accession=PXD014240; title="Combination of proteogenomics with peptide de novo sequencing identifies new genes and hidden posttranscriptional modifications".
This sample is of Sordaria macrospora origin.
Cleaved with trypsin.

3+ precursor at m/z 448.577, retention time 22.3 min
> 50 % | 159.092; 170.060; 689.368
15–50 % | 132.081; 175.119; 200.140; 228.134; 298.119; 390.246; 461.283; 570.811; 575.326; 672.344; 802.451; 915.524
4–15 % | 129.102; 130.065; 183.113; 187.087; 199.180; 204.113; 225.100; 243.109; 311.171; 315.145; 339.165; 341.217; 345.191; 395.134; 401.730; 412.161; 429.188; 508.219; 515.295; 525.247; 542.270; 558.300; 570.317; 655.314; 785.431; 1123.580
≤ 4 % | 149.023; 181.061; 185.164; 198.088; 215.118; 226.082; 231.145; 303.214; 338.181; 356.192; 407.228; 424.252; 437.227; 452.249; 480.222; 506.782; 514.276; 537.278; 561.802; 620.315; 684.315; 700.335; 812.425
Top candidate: WQNLINNASKR [very strong]
Intensity explained: 65%
Backbone bonds with an ion: 9 of 10
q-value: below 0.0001
Protein: Calcineurin-like phosphoesterase domain-containing protein (SMACR_09059, A0A8S9A5J9)
Protein positions: 379-389
Ions assigned: y1 (175.119), y2 (303.214), y3 (390.246), y4 (461.283), y4 2+ (231.145), y5 (575.326), y6 (689.368), y6 2+ (345.191), y7 (802.451), y7 2+ (401.730), y9 2+ (515.295), b2 (315.145), b3 (429.188), b4 (542.270), y5-NH3 (558.300), y6-NH3 (672.344), y7-NH3 (785.431), y9-NH3 2+ (506.782), y10-H2O 2+ (570.317), y10-NH3 2+ (570.811), b2-NH3 (298.119), b3-NH3 (412.161), b4-NH3 (525.247), a4 (514.276), NL-CO internal (200.140), NL internal (228.134), QN internal (243.109), NLI internal (341.217), QNL internal (356.192), imm W (159.092)